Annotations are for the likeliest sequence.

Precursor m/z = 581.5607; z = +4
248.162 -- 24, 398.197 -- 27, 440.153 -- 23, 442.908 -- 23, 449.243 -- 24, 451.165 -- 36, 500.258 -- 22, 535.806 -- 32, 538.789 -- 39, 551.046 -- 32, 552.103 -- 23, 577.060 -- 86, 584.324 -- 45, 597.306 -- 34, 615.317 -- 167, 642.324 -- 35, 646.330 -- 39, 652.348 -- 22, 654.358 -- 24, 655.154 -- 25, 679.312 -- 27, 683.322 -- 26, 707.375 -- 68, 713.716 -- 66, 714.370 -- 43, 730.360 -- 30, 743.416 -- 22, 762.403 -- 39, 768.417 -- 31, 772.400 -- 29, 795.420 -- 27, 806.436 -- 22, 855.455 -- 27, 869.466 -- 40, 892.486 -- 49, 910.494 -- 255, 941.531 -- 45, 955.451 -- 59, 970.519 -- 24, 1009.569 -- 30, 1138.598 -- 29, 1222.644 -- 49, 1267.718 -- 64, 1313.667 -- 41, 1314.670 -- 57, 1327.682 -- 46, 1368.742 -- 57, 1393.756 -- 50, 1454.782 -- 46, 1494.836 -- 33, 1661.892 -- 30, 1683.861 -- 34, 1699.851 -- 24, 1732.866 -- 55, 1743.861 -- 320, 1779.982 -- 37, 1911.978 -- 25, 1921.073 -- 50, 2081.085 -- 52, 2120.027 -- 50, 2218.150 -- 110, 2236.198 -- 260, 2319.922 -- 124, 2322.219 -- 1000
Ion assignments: 248.162 y2 | 398.197 b5 | 577.060 precursor-H2O^4 | 584.324 b12-H2O^2 | 597.306 y5-H2O | 615.317 y5 | 707.375 b14^2 | 713.716 y20^3 | 714.370 y6 | 768.417 b8 | 795.420 y7-H2O | 869.466 b9 | 892.486 y8-H2O | 910.494 y8 | 1009.569 y9 | 1138.598 y10 | 1314.670 b13 | 1454.782 y13 | 1779.982 y16-H2O | 2218.150 y21-H2O | 2236.198 y21
Suggested sequence: SPGGVKLETSTKEVPVVHTETK (very strong, 99%)
Mods: none
Mass error: -12.6 ppm
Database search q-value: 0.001
Stretches of unproven order: G3-V5, K6-E8, S10-K12, P15-V16, H18-E20, T21-K22

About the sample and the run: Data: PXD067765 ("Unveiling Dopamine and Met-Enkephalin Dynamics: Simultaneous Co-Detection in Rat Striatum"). The biological source of the sample is Rattus norvegicus. Fast-scan cyclic voltammetry at carbon microelectrodes was used to co-detect dopamine and met-enkephalin release in rat striatal slices under electrical stimulation of varying parameters. Peptides released from slices were captured on C18 microbeads and analysed by mass spectrometry to validate the enkephalin signals. The sample: material: striatal slice releasate; extract: C18 microbead capture. No enzymatic digestion preceded the measurement of these peptides. For these measurements the instrument was timsTOF Pro 2.